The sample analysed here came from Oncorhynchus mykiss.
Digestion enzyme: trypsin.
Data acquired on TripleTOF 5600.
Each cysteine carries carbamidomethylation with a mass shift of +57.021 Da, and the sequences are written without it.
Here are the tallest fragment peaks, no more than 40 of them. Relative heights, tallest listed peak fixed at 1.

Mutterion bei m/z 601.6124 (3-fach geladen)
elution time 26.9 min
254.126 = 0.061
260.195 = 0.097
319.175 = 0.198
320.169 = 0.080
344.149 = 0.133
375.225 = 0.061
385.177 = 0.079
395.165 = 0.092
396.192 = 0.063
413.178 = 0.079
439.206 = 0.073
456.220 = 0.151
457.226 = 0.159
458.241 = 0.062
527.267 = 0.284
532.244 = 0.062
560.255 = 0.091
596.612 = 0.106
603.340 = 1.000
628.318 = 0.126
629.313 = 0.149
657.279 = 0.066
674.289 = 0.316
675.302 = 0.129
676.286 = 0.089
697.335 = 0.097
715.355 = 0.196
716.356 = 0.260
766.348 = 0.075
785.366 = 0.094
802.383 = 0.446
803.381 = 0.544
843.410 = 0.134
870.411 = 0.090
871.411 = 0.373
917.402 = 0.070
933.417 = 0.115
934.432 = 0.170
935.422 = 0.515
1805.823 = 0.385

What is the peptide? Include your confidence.
TSSHFGGPVMSSTAHGSR - 0.99

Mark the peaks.
y8 802.383
b7 674.289
y5 527.267
y3 319.175
y7 715.355
y6 628.318
y9 933.417
y7-H2O 697.335
y8-NH3 785.366
b4-H2O 395.165
b5 560.255
b9 870.411
b4 413.178
y4-NH3 439.206

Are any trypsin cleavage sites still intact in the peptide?
None were missed.

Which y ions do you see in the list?
y3, y5, y6, y7, y8 and y9.

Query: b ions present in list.
b4, b5, b7 and b9.

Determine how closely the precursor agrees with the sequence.
m/z (calc) = 601.6128; error = -0.7 ppm.